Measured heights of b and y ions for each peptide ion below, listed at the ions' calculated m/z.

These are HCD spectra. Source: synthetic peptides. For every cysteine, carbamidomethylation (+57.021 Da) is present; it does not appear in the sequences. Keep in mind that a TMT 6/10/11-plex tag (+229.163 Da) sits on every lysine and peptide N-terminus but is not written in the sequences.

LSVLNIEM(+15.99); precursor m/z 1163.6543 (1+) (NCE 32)
{166.053, 3} "y1"
{295.096, 4} "y2"
{343.254, 38} "b1"
{430.286, 56} "b2"
{529.355, 87} "b3"
{642.439, 76} "b4"
{756.482, 100} "b5"
{869.566, 39} "b6"
{998.608, 21} "b7"

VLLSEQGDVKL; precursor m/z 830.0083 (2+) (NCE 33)
{329.239, 100} "b1"
{442.323, 80} "b2"
{489.360, 35} "y2"
{555.407, 65} "b3"
{588.428, 87} "y3"
{642.439, 25} "b4"
{703.455, 6} "y4"
{760.477, 29} "y5"
{764.461, 55} "b10++"
{771.481, 26} "b5"
{888.535, 25} "y6"
{899.540, 17} "b6"
{956.561, 5} "b7"
{1017.578, 14} "y7"
{1071.588, 45} "b8"
{1104.610, 45} "y8"
{1170.657, 13} "b9"
{1217.694, 27} "y9"
{1330.778, 33} "y10"

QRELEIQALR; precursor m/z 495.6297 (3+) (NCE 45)
{175.119, 100} "y1"
{257.669, 18} "b2++"
{288.203, 12} "y2"
{322.190, 14} "b3++"
{358.229, 27} "b1"
{359.240, 23} "y3"
{378.732, 10} "b4++"
{443.253, 83} "b5++"
{487.299, 31} "y4"
{499.795, 16} "b6++"
{514.330, 2} "b2"
{563.825, 26} "b7++"
{564.330, 23} "y9++"
{600.383, 30} "y5"
{643.372, 3} "b3"
{729.425, 20} "y6"
{756.457, 3} "b4"
{842.509, 14} "y7"
{885.499, 24} "b5"
{971.552, 15} "y8"
{998.583, 7} "b6"
{1126.642, 4} "b7"
{1127.653, 4} "y9"

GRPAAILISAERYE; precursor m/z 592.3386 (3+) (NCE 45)
{148.060, 17} "y1"
{222.150, 28} "b2++"
{270.676, 6} "b3++"
{287.192, 9} "b1"
{306.195, 20} "b4++"
{311.124, 36} "y2"
{341.714, 56} "b5++"
{398.256, 72} "b6++"
{443.293, 15} "b2"
{454.798, 100} "b7++"
{467.225, 45} "y3"
{511.340, 40} "b8++"
{540.346, 7} "b3"
{554.856, 51} "b9++"
{590.374, 17} "b10++"
{596.267, 8} "y4"
{611.383, 11} "b4"
{654.896, 17} "b11++"
{667.305, 20} "y5"
{682.420, 25} "b5"
{754.337, 92} "y6"
{795.504, 25} "b6"
{867.421, 48} "y7"
{908.588, 17} "b7"
{980.505, 29} "y8"
{1093.589, 7} "y9"
{1164.626, 5} "y10"
{1332.716, 9} "y12"

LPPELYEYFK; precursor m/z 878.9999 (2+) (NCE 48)
{343.254, 100} "b1"
{376.276, 89} "y1"
{440.307, 10} "b2"
{523.344, 55} "y2"
{666.402, 7} "b4"
{686.407, 35} "y3"
{779.486, 2} "b5"
{815.450, 17} "y4"
{942.550, 1} "b6"
{978.513, 11} "y5"
{1091.597, 5} "y6"
{1220.640, 2} "y7"
{1317.693, 2} "y8"

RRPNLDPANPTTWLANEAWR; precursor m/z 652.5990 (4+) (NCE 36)
{175.119, 41} "y1"
{361.198, 9} "y2"
{377.238, 9} "b4++"
{421.909, 14} "b9+++"
{432.235, 9} "y3"
{491.293, 91} "b6++"
{575.338, 23} "b8++"
{632.360, 100} "b9++"
{675.321, 27} "y5"
{731.410, 9} "b11++"
{746.358, 73} "y6"
{781.934, 18} "b12++"
{859.442, 41} "y7"
{874.973, 14} "b13++"
{981.579, 23} "b6"
{1045.521, 27} "y8"
{1146.569, 23} "y9"
{1149.669, 5} "b8"

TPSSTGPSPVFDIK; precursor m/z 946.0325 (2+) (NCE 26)
{331.218, 81} "b1"
{376.276, 34} "y1"
{489.360, 100} "y2"
{515.303, 6} "b3"
{566.334, 2} "y8++"
{594.845, 1} "y9++"
{602.335, 10} "b4"
{604.387, 14} "y3"
{645.369, 2} "y10++"
{688.885, 2} "y11++"
{703.382, 21} "b5"
{732.401, 2} "y12++"
{751.455, 15} "y4"
{760.404, 17} "b6"
{780.927, 77} "y13++"
{850.524, 2} "y5"
{944.489, 15} "b8"
{947.576, 19} "y6"
{1034.608, 3} "y7"
{1131.661, 17} "y8"
{1140.610, 9} "b10"
{1188.683, 21} "y9"
{1287.678, 7} "b11"
{1289.730, 9} "y10"
{1376.762, 5} "y11"
{1402.705, 53} "b12"
{1515.789, 11} "b13"
{1560.847, 46} "y13"

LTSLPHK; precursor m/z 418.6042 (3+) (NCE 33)
{257.171, 82} "y2++"
{305.697, 99} "y3++"
{343.254, 8} "b1"
{376.276, 94} "y1"
{439.768, 4} "b6++"
{444.302, 17} "b2"
{456.279, 2} "y6++"
{513.335, 90} "y2"
{531.334, 100} "b3"
{610.387, 39} "y3"
{644.418, 62} "b4"

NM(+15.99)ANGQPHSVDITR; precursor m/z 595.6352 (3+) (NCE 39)
{175.119, 40} "y1"
{276.167, 8} "y2"
{344.213, 31} "b1"
{389.251, 63} "y3"
{414.222, 31} "y7++"
{462.749, 16} "y8++"
{491.249, 30} "b2"
{504.278, 17} "y4"
{555.289, 4} "y10++"
{562.286, 21} "b3"
{603.346, 26} "y5"
{676.329, 10} "b4"
{690.378, 100} "y6"
{733.350, 15} "b5"
{827.437, 30} "y7"
{861.409, 23} "b6"
{924.490, 50} "y8"
{1109.570, 3} "y10"

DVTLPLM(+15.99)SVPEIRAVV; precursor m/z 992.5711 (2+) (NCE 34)
{217.155, 1} "y2"
{345.197, 60} "b1"
{444.266, 39} "b2"
{545.313, 91} "b3"
{557.377, 42} "y5"
{658.397, 100} "b4"
{686.420, 1} "y6"
{755.450, 5} "b5"
{783.472, 31} "y7"
{848.979, 3} "b13++"
{868.534, 11} "b6"
{882.541, 10} "y8"
{884.497, 2} "b14++"
{934.032, 3} "b15++"
{969.573, 14} "y9"
{1015.570, 2} "b7"
{1102.602, 3} "b8"
{1116.608, 2} "y10"
{1201.670, 4} "b9"
{1229.692, 1} "y11"
{1326.745, 20} "y12"
{1439.829, 3} "y13"
{1540.849, 3} "b12"
{1639.945, 2} "y15"

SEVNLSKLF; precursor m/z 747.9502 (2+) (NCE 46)
{317.202, 38} "b1"
{446.245, 100} "b2"
{545.313, 44} "b3"
{608.869, 4} "b7++"
{636.428, 10} "y3"
{659.356, 97} "b4"
{723.460, 16} "y4"
{772.440, 26} "b5"
{836.544, 5} "y5"
{859.472, 18} "b6"
{950.587, 3} "y6"
{1049.656, 2} "y7"